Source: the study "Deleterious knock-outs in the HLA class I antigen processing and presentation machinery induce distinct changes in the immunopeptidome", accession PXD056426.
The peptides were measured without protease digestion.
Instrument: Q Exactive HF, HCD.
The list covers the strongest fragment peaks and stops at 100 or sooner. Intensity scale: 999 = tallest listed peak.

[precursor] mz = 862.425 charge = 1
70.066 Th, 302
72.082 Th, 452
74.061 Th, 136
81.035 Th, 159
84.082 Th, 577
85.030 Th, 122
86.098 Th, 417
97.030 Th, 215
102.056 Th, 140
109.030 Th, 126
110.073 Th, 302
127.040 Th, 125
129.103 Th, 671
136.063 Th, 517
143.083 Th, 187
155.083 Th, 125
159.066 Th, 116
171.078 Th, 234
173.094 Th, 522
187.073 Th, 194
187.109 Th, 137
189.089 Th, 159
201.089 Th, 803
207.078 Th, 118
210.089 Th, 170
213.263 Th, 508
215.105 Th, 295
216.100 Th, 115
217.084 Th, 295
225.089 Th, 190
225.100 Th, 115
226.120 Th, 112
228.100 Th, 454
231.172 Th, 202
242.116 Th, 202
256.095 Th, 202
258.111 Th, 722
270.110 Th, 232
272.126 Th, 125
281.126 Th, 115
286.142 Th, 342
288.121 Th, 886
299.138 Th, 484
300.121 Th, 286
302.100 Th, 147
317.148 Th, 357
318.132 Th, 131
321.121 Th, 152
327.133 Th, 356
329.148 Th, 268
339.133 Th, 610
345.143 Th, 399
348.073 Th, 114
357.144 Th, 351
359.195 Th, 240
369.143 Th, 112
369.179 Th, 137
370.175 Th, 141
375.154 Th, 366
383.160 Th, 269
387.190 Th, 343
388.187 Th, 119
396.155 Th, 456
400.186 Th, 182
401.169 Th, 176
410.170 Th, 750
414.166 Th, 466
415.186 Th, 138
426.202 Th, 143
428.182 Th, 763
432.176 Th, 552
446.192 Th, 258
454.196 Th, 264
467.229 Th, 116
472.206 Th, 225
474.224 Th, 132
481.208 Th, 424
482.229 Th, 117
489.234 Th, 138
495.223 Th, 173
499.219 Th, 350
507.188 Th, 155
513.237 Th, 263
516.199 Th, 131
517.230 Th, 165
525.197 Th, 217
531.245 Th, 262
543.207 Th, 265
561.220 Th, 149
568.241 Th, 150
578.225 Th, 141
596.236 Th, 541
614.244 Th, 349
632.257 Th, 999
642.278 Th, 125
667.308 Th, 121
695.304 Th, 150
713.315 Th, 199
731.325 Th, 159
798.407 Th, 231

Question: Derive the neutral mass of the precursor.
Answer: From (m/z − 1.00728) × 1 we get 861.418 Da.

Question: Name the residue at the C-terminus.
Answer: It is leucine or isoleucine (L/I).

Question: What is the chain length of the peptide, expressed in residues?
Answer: Number of residues: 9.

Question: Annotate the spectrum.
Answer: 231.172 [y2 +VL] | 201.089 [b2 +AE] | 258.111 [b3 +G] | 345.143 [b4 +S] | 446.192 [b5 +T] | 517.230 [b6 +A] | 632.257 [b7 +D] | 731.325 [b8 +V] | 327.133 [b4-H2O] | 428.182 [b5-H2O] | 499.219 [b6-H2O] | 614.244 [b7-H2O] | 713.315 [b8-H2O] | 173.094 [a2] | 317.148 [a4] | 489.234 [a6] | 270.110 [internal-TAD-H2O] | 286.142 [internal-ADV] | 288.121 [internal-TAD] | 375.154 [internal-EGST] | 387.190 [internal-TADV] | 72.082 [immonium V] | 74.061 [immonium T] | 86.098 [immonium L/I] | 102.056 [immonium E] | 388.187 [internal-TADV M+1]

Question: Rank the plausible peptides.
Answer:
- AEGSTADVL, probability 99%

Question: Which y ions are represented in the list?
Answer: y2.

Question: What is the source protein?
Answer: Intermembrane lipid transfer protein VPS13C (VPS13C, Q709C8), residues 2694 to 2702.

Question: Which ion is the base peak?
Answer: m/z 632.257 is assigned as b7, that is, the first 7 residues (AEGSTAD), charge 1+.